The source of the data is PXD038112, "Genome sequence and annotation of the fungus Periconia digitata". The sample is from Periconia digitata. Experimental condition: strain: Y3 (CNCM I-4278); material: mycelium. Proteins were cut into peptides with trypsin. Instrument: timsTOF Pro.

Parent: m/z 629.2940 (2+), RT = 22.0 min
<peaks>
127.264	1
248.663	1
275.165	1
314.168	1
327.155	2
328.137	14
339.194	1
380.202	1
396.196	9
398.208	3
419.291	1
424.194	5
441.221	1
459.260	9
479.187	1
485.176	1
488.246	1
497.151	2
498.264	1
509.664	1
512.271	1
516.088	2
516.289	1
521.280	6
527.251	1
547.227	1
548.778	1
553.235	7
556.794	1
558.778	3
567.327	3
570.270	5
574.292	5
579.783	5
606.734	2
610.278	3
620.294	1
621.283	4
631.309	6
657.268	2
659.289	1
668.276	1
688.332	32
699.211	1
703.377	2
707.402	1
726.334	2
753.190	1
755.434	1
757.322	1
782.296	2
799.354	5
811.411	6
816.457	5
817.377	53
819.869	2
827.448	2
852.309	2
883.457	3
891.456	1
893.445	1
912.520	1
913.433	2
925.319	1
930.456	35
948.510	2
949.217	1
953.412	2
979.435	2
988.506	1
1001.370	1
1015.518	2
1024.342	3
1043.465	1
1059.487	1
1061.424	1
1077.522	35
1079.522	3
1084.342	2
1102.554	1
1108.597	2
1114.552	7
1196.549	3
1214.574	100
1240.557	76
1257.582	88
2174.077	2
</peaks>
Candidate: [Carbamyl]-HFIEGGDLGNR [0.85]
Formula: C53H80N18O18
Mass error: -13.0 ppm
Bond coverage: 7 of 10
Protein: 60S ribosomal protein L7 (PDIGIT_LOCUS3880, A0A9W4U888)
Annotation: 328.137 b2 | 441.221 b3 | 459.260 y4 | 570.270 b4 | 574.292 y5 | 620.294 precursor-H2O(2+) | 631.309 y6 | 688.332 y7 | 799.354 y8-H2O | 817.377 y8 | 913.433 y9-NH3 | 930.456 y9 | 1077.522 y10 | 1257.582 precursor